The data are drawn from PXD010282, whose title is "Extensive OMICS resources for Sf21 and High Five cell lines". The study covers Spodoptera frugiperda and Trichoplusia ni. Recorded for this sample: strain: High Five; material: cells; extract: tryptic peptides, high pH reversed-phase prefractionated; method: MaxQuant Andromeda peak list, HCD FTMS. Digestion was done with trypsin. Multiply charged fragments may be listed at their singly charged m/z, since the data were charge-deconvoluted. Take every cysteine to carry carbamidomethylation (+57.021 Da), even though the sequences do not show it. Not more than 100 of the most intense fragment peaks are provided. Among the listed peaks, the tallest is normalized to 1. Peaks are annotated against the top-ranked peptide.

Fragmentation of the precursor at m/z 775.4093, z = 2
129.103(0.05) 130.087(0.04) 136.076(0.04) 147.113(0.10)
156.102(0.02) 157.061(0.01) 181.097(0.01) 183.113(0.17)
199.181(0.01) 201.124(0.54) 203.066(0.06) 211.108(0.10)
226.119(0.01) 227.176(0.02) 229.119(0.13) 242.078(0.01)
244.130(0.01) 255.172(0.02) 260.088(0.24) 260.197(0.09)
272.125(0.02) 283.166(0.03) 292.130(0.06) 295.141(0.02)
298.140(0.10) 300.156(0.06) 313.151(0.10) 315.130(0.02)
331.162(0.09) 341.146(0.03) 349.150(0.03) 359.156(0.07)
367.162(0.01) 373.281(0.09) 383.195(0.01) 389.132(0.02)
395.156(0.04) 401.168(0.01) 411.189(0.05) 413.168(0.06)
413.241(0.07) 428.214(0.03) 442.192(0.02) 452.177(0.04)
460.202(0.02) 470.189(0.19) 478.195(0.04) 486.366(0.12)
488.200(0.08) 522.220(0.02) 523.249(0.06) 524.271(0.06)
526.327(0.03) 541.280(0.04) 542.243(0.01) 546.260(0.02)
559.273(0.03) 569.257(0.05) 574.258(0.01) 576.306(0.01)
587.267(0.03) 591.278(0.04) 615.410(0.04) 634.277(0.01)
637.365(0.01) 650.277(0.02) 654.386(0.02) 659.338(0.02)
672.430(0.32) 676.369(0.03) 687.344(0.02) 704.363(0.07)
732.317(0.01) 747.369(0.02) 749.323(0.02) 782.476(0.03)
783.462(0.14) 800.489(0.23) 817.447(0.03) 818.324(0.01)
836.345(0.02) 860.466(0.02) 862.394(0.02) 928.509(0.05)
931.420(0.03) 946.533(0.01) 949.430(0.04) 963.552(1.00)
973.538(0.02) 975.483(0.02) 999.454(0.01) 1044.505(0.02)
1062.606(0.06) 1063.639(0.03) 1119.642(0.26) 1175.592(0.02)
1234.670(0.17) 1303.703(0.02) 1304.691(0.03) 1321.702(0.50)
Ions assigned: y1 147.113 | y2 260.197 | y3 373.281 | y4 486.366 | y5 615.410 | y6 672.430 | y7 800.489 | y8 963.552 | y10 1119.642 | y11 1234.670 | y12 1321.702 | b2 229.119 | b5 488.200 | b6 587.267 | y1-H2O 129.103 | y1-NH3 130.087 | y7-H2O 782.476 | y7-NH3 783.462 | y8-NH3 946.533 | y12-H2O 1303.703 | b2-H2O 211.108 | b3-H2O 298.140 | b4-H2O 413.168 | b5-H2O 470.189 | b6-H2O 569.257 | b7-H2O 732.317 | a2 201.124 | a5 460.202 | a6 559.273 | internal LL-CO 199.181 | internal SD 203.066 | internal LL 227.176 | internal SDG-H2O 242.078 | internal SDG 260.088 | internal DGV 272.125 | internal YQ 292.130 | internal GEL 300.156 | internal QGE 315.130 | internal YQG 349.150 | internal VSDG 359.156 | internal GELL 413.241 | internal QGEL 428.214 | internal YQGE 478.195 | imm(Y) 136.076
Peptide matches:
- EVSDGVYQGELLIK	99%
Mods: none; Chemical formula: C69H112N16O24; Cleavages seen: 12 of 13; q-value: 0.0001; Protein match: Acyl-CoA synthetase family member 3, mitochondrial (LOC113494291, A0A7E5VJJ2); Location: 479-492